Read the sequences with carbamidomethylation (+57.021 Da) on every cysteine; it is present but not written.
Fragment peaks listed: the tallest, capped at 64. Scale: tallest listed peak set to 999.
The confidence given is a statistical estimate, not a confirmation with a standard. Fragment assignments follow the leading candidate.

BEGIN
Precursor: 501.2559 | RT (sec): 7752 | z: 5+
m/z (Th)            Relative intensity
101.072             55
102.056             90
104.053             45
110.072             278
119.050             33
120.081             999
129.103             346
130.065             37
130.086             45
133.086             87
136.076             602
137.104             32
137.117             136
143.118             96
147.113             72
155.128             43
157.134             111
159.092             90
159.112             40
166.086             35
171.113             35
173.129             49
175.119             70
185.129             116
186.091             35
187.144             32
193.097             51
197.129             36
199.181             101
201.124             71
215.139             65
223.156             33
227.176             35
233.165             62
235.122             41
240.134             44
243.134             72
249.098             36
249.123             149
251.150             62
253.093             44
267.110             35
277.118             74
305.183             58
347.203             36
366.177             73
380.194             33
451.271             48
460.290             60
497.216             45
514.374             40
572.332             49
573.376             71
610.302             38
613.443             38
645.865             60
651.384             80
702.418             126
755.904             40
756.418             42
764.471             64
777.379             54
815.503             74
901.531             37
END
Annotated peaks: 120.08 = F immonium, 136.08 = Y immonium, 129.10 = y1-H2O, 110.07 = H immonium, 249.12 = a2, 185.13 = int. LA, 157.13 = int. LA-CO, 102.06 = E immonium, 651.38 = y6, 277.12 = b2, 366.18 = b6-H2O 2+, 243.13 = int. LE, 147.11 = y1, 215.14 = int. LE-CO, 764.47 = y7, 251.15 = int. HL, 645.87 = y11 2+, 460.29 = int. LAFK, 305.18 = y3, 572.33 = y10 2+, 451.27 = y8 2+, 130.09 = y1-NH3, 755.90 = y13 2+, 901.53 = y8, 249.10 = int. EH-H2O, 267.11 = int. EH, 223.16 = int. HL-CO, 380.19 = int. LEH
Putative peptide: FETEKNN[Deamidated]GAGYFLEHLAFKGTK, low; alternatively FETEKNNGAGYFLEHLAFKGTK selected as M+1, very low; alternatively FETEKN[Deamidated]NGAGYFLEHLAFKGTK, very low
Taxon: Homo sapiens; Precursor neutral mass: 2501.243 Da

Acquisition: Derived from Homo sapiens. Conditions of this sample: material: breast tumour tissue (FFPE) spiked with super-SILAC mix. Digestion was done with trypsin. Spectra were acquired by HCD fragmentation.